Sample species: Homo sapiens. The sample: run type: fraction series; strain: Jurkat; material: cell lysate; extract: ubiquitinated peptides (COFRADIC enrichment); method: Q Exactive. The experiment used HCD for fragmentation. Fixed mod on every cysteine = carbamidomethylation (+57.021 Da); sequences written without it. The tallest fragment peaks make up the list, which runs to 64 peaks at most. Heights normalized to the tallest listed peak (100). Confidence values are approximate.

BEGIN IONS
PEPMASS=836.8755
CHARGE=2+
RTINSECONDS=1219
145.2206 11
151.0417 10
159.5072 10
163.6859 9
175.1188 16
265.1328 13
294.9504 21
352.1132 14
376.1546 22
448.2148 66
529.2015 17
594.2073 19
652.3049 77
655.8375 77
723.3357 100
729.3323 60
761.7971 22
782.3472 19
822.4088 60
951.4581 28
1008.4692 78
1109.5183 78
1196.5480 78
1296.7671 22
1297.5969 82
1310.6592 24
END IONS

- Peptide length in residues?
  The peptide is 16 residues long.

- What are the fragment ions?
  175.12 is y1, 448.21 is y4, 652.30 is y6, 723.34 is y7, 822.41 is y8, 951.46 is y9, 1008.47 is y10, 1109.52 is y11, 1196.55 is y12, 1297.60 is y13, 376.15 is b3

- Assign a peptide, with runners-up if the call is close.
  VEM(ox)TSTGEVAGFGESR
Conf.: confident, 99%

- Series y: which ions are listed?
  y1, y4, y6, y7, y8, y9, y10, y11, y12 and y13.

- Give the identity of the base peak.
  What appears at m/z 723.3357 is y7, namely the last 7 residues (AGFGESR), charge 1+.

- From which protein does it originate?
  Multifunctional protein CAD (CAD, P27708), residues 1280 to 1295.